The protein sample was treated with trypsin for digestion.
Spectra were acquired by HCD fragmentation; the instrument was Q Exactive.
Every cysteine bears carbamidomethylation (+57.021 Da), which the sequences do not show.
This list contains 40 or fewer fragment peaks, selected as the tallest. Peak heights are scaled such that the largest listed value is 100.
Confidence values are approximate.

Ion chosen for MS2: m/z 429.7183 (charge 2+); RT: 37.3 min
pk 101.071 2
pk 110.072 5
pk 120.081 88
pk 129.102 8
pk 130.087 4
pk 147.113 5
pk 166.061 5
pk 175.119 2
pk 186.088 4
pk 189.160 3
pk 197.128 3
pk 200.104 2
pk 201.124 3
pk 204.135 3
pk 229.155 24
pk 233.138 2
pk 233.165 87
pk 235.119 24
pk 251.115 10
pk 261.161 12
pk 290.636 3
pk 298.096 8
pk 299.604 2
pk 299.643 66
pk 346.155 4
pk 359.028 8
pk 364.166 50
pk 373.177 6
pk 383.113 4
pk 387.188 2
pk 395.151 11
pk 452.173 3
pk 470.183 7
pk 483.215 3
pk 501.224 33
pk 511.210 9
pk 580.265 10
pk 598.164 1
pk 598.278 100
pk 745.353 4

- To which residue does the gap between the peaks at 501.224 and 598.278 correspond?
  A gap of 97.054 fits proline (P), residue mass 97.053.

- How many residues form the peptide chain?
  Residues: 7.

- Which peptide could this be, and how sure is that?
  1) LFPHCGK [99%]

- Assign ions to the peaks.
  * 147.113 = y1
* 204.135 = y2
* 364.166 = y3
* 501.224 = y4
* 251.115 = y4(2+)
* 598.278 = y5
* 299.643 = y5(2+)
* 745.353 = y6
* 373.177 = y6(2+)
* 261.161 = b2
* 129.102 = y1-H2O
* 130.087 = y1-NH3
* 346.155 = y3-H2O
* 483.215 = y4-H2O
* 233.165 = a2
* 235.119 = internal-PH
* 298.096 = internal-HC
* 395.151 = internal-PHC
* 452.173 = internal-PHCG
* 110.072 = imm(H)
* 120.081 = imm(F)

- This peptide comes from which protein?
  V-type proton ATPase subunit d 1 (atp6v0d1, Q6PGV1, Danio rerio), residues 239 to 245 (other genes whose proteins hold it: 1).

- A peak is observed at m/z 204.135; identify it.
  m/z 204.135 is assigned as y2, that is, the last 2 residues (GK), charge 1+.

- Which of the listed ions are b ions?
  b2.